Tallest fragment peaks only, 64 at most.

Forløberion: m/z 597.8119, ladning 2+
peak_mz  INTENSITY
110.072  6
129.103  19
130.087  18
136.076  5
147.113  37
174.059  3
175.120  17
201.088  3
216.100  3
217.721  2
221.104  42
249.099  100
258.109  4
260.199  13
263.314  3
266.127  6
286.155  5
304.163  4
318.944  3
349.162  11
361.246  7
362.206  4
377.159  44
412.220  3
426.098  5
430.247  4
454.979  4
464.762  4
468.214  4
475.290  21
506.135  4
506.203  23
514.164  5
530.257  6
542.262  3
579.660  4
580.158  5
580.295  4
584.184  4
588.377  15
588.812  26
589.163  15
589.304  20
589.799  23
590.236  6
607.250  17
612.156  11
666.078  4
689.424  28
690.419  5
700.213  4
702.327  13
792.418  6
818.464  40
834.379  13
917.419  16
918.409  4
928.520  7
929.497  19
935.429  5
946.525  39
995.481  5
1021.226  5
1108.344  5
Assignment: (pyro)-QHQETINTLK, 99%
PTMs: cyclisation to pyroglutamate on the N-terminus | Formula: C51H83N15O18 | Monoisotopic mass: 1193.6041 Da | Protein match: Centromere-associated protein E (CENPE, Q02224) | Protein's organism: Homo sapiens | Precursor neutral mass: 1193.609 Da | Order not fixed by the main ion series: Q1-H2
Labelled peaks:
249.099 → b2
377.159 → b3
221.104 → a2
818.464 → y7
946.525 → y8
147.113 → y1
689.424 → y6
588.812 → p-H2O++
506.203 → b4
475.290 → y4
589.304 → p-NH3++
929.497 → y8-NH3
129.103 → y1-H2O
130.087 → y1-NH3
607.250 → b5
917.419 → b8-H2O
588.377 → y5
834.379 → b7
702.327 → b6-H2O
260.199 → y2
349.162 → a3
361.246 → y3
928.520 → y8-H2O
110.072 → imm. H
266.127 → internal HQ
935.429 → b8
464.762 → y8-H2O++
918.409 → b8-NH3
468.214 → b8++
258.109 → internal QE
216.100 → internal NT

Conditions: Organism: Homo sapiens. Digestion enzyme: trypsin. Fragmentation was carried out by HCD.